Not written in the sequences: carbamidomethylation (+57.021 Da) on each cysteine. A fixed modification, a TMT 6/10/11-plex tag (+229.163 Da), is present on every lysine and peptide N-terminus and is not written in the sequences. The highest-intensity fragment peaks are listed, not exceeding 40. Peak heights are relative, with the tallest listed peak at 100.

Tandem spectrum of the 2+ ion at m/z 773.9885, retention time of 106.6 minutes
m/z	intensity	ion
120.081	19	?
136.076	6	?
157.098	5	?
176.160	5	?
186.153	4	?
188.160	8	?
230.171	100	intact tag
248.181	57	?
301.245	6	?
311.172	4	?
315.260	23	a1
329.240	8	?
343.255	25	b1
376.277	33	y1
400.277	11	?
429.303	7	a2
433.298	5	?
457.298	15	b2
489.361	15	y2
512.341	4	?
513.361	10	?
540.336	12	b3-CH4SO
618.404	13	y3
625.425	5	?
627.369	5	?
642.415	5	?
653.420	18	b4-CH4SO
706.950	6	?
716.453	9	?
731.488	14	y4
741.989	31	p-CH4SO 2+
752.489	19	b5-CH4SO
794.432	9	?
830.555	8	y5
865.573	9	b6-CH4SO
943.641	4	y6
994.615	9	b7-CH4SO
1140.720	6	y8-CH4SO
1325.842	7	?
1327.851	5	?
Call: INM[+15.9949]LVIELK - near certain
PTMs: oxidation on M3 | Elemental formula: C65[13C]8H129N13[15N]2O18S | Error: +3.5 ppm | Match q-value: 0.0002 | Protein match: Cytoplasmic dynein 1 heavy chain 1 (Dync1h1, Q9JHU4) | Residues: 1394-1402 | Protein's organism: Mus musculus

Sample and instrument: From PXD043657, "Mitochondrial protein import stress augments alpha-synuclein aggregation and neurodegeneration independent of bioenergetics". The sample was sourced from Mus musculus. Mouse model of Parkinson disease expressing A53T alpha-synuclein was compared with the same model carrying a mild mitochondrial protein import clogger (Ant1 mutant). Detergent-insoluble fractions of spinal cord were analysed by TMT proteomics to find co-aggregating mitochondrial proteins. Sample conditions: material: spinal cord, Triton X-100 insoluble fraction; extract: 0.5% Triton X-100 insoluble fraction. The digesting enzyme was trypsin. Instrument used: Orbitrap Fusion Lumos.